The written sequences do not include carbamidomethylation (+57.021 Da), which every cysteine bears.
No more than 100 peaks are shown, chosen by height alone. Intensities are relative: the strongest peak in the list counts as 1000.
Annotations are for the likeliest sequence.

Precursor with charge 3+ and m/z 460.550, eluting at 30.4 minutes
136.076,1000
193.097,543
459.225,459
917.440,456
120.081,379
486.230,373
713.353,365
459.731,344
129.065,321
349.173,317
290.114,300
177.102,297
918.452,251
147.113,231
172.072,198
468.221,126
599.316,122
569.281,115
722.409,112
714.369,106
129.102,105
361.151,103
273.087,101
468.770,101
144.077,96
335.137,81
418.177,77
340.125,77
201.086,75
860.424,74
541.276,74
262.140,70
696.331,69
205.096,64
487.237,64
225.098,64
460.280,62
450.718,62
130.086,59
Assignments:
147.113	y1 +K
262.140	y2 +D
349.173	y3 +S
486.230	y4 +H
599.316	y5 +L
713.353	y6 +N
860.424	y7 +F
917.440	y8 +G
129.065	b2 +GA
129.102	y1-H2O
130.086	y1-NH3
468.221	y4-H2O
696.331	y6-NH3
450.718	y8-NH3++
225.098	b3-H2O
144.077	int(NG-CO)
172.072	int(NG)
177.102	int(GF-CO)
205.096	int(GF)
335.137	int(NGY)
340.125	int(HSD)
120.081	immonium F
136.076	immonium Y
487.237	y4 iso1
Peptide: GANGYGFNLHSDK [99%]
Modifications: none; Chemical formula: C60H86N18O20; Calculated monoisotopic mass: 1378.6266 Da; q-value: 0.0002; Precursor neutral mass: 1378.628 Da

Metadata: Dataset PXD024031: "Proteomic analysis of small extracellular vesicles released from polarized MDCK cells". Species: Canis lupus familiaris. The sample: strain: MDCK; material: small extracellular vesicles (100,000 g pellet) from conditioned medium; medium: culture medium without fetal bovine serum. The proteins underwent trypsin digestion. Instrument = Q Exactive.